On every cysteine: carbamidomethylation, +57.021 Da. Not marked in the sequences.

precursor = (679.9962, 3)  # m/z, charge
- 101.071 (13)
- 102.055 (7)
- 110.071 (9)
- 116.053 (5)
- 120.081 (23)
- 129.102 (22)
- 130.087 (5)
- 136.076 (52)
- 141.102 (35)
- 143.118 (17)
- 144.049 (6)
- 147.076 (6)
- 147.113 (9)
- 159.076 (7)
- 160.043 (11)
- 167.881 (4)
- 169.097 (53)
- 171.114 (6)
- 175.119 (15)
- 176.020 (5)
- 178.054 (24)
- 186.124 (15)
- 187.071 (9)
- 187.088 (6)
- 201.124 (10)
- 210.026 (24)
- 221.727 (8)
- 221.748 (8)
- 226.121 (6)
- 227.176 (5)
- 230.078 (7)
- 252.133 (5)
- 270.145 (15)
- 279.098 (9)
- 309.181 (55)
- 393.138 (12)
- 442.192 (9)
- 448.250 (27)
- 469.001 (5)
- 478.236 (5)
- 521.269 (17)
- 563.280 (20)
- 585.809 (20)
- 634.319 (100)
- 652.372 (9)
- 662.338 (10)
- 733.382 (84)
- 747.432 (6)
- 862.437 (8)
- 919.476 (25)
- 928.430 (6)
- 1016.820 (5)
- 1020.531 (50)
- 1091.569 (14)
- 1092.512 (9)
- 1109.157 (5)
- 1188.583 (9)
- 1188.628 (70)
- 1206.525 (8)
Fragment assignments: imm. E = 102.06 | imm. Y = 136.08 | y1 = 175.12 | b2 = 279.10 | b3 = 393.14 | y4 = 448.25 | y5 = 563.28 | b5 = 634.32 | b6 = 733.38 | b7 = 862.44 | b10 = 1206.53
Proposed peptide: YDNIKVEDDNVVADTATR
Est. probability: 0.99
Runners-up: nothing close
Mods: none; Elemental formula: C85H136N24O34; Bonds covered: 9 of 17

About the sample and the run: Enzyme used for proteolysis: trypsin. The mass spectrometer was Orbitrap Fusion. Fragment m/z values are singly charged equivalents where a charge could be assigned, and as recorded otherwise.